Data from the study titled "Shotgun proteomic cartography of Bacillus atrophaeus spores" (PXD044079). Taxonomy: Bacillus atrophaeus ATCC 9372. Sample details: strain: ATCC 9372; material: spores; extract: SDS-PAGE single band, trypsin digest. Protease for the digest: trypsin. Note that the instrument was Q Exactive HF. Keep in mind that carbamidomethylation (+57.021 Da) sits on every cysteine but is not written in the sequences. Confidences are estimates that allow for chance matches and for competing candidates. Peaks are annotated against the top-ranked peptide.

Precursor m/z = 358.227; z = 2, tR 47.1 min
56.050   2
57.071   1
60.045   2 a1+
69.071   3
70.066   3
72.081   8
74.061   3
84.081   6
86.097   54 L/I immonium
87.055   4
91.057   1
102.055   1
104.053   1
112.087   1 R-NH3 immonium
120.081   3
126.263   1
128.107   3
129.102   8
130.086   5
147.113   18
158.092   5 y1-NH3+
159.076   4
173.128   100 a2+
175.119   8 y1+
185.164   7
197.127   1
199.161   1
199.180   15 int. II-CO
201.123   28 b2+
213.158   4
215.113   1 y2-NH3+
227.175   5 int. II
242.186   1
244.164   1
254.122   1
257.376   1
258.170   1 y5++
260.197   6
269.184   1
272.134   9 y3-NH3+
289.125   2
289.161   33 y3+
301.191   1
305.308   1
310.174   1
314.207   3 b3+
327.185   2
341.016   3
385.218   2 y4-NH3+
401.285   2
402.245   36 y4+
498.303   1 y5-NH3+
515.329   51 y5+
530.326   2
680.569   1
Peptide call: SIIIGGR (confidence 98%)
Molecular formula: C31H58N10O9 | Share of listed intensity explained: 76% | Backbone bonds with an ion: 4 of 6 | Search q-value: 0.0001 | Protein's organism: Bacillus atrophaeus | Neutral mass: 714.439 Da | Residues the ladder does not order: S1-I2